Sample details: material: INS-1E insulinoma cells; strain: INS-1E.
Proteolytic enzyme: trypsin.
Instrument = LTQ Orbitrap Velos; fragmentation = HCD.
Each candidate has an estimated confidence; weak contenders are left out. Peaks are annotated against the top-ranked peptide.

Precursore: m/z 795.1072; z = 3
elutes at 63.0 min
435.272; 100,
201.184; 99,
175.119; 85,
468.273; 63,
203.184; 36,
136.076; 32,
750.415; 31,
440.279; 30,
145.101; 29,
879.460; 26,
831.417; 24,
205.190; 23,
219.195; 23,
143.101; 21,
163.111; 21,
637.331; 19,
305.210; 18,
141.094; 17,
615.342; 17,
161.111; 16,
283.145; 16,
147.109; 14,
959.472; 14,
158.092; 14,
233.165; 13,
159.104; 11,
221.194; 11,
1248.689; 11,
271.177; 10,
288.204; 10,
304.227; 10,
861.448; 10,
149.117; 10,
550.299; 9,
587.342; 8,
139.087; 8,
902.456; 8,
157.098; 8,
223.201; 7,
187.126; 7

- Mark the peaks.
  175.12 y1, 288.20 y2, 435.27 y3, 550.30 y4, 637.33 y5, 750.42 y6, 879.46 y7, 468.27 b1, 615.34 b2, 831.42 b4, 902.46 b5, 959.47 b6, 158.09 y1-NH3, 271.18 y2-NH3, 861.45 y7-H2O, 440.28 a1, 587.34 a2, 136.08 immonium Y, 305.21 whole tag

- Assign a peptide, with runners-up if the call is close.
  [iTRAQ8plex]-YFTDAGLK[iTRAQ8plex]ELSDFLR (near certain, 99%)

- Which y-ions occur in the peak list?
  y1, y2, y3, y4, y5, y6 and y7.

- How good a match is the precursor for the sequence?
  -2.0 ppm, based on a calculated m/z of 795.1088.